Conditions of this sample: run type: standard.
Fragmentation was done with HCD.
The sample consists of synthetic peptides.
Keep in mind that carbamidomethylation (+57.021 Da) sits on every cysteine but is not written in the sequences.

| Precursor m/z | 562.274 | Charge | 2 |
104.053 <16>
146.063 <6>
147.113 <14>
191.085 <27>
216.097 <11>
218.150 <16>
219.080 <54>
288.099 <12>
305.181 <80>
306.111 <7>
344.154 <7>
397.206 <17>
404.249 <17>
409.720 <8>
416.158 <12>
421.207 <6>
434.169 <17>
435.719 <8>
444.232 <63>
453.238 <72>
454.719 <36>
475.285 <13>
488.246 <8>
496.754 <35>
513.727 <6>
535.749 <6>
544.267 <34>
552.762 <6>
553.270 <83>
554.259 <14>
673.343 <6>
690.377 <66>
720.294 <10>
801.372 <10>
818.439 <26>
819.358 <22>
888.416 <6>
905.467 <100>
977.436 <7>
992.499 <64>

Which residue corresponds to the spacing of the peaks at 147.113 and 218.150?
The step is 71.037; alanine (A) has residue mass 71.037 and matches it.

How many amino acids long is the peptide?
Residues: 11.

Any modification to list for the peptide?
No, nothing to report.

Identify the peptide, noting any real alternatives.
  MSSQQSAVSAK | 0.99

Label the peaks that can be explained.
imm. M = 104.053, y1 = 147.113, a2 = 191.085, int SQ = 216.097, y2 = 218.150, b2 = 219.080, b3-H2O = 288.099, y3 = 305.181, b3 = 306.111, int SQQ = 344.154, y4 = 404.249, y8++ = 409.720, b4-H2O = 416.158, b4 = 434.169, y9-H2O++ = 444.232, y9++ = 453.238, y5 = 475.285, y10-NH3++ = 488.246, y10++ = 496.754, prec-H2O++ = 553.270, y7-NH3 = 673.343, y7 = 690.377, b7 = 720.294, y8 = 818.439, b8 = 819.358, y9 = 905.467, b10 = 977.436, y10 = 992.499

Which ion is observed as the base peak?
The peak at m/z 905.467 is y9: the last 9 residues (SQQSAVSAK), charge 1+.